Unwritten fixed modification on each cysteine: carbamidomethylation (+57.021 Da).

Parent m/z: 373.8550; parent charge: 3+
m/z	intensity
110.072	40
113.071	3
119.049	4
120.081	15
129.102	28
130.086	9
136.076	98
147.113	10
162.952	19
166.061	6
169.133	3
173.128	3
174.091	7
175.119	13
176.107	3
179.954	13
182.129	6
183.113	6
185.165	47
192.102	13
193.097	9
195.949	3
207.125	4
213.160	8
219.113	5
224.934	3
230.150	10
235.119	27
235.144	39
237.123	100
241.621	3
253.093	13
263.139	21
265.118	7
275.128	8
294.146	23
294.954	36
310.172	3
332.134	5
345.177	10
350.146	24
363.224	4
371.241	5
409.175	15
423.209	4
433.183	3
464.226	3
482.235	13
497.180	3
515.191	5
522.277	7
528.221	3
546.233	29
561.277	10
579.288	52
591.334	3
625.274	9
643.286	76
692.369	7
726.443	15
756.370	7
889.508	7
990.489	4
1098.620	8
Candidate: TYVLPHDM[+15.9949]K (0.99)
Mods: oxidation on M8; Elemental formula: C50H78N12O15S; Share of listed intensity explained: 73%; Residues whose order the peaks leave open: T1-Y2
Marked peaks:
110.072	40	Imm-H
113.071	3	?
119.049	4	?
120.081	15	?
129.102	28	y1-H2O
130.086	9	y1-NH3
136.076	98	Imm-Y
147.113	10	y1
162.952	19	?
166.061	6	?
169.133	3	?
173.128	3	?
174.091	7	?
175.119	13	?
176.107	3	?
179.954	13	?
182.129	6	?
183.113	6	?
185.165	47	int. VL-CO
192.102	13	?
193.097	9	?
195.949	3	?
207.125	4	int. PH-CO
213.160	8	int. VL
219.113	5	?
224.934	3	?
230.150	10	y2-CH4SO
235.119	27	int. PH
235.144	39	int. YV-CO
237.123	100	a2
241.621	3	?
253.093	13	int. HD
263.139	21	int. YV
265.118	7	b2
275.128	8	?
294.146	23	y2
294.954	36	?
310.172	3	?
332.134	5	?
345.177	10	y3-CH4SO
350.146	24	int. PHD
363.224	4	?
371.241	5	?
409.175	15	y3
423.209	4	?
433.183	3	?
464.226	3	?
482.235	13	y4-CH4SO
497.180	3	int. PHDM[+15.9949]
515.191	5	?
522.277	7	?
528.221	3	y4-H2O
546.233	29	y4
561.277	10	?
579.288	52	y5-CH4SO
591.334	3	?
625.274	9	y5-H2O
643.286	76	y5
692.369	7	y6-CH4SO
726.443	15	?
756.370	7	y6
889.508	7	?
990.489	4	?
1098.620	8	?

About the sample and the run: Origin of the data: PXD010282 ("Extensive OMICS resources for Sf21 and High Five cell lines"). Species listed for the study: Spodoptera frugiperda and Trichoplusia ni. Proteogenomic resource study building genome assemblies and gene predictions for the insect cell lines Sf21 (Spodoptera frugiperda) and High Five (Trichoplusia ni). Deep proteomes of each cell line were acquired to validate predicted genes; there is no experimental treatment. The sample: strain: Sf21; material: cells; extract: tryptic peptides, high pH reversed-phase prefractionated; method: MaxQuant Andromeda peak list, HCD FTMS. Enzyme: trypsin. Processing: isotope clusters collapsed and converted to charge 1; other peaks left as measured.